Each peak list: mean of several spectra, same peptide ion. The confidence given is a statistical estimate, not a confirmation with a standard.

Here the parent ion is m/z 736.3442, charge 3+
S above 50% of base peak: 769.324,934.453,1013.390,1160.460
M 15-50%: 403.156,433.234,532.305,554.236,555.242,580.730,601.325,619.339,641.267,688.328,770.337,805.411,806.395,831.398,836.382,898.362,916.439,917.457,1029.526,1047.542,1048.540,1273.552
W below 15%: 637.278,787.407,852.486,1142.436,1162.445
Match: VVSFVSWELFDEQSDEYK
ID confidence: confident
Also possible: none in contention
Molecular formula: C102H143N21O34 | Intensity explained: 85% | Backbone bonds with an ion: 11 of 17 | Source protein: Transketolase, chloroplastic (Q7SIC9) | Position in protein: 593-610
Fragment assignments:
m/z 1013.390: y8
m/z 769.324: y6
m/z 1160.460: y9
m/z 934.453: b8
m/z 641.267: y5
m/z 898.362: y7
m/z 805.411: b7
m/z 1273.552: y10
m/z 532.305: b5
m/z 433.234: b4
m/z 580.730: y9++
m/z 554.236: y4
m/z 619.339: b6
m/z 770.337: y6 isotope
m/z 1048.540: b9 isotope
m/z 1029.526: b9-H2O
m/z 916.439: b8-H2O
m/z 403.156: internal SWE
m/z 1047.542: b9
m/z 917.457: b8-H2O isotope
m/z 601.325: b6-H2O
m/z 787.407: b7-H2O
m/z 637.278: y10++
m/z 1142.436: y9-H2O

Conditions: The origin of the sample is Zea mays. The fragments were produced by CID.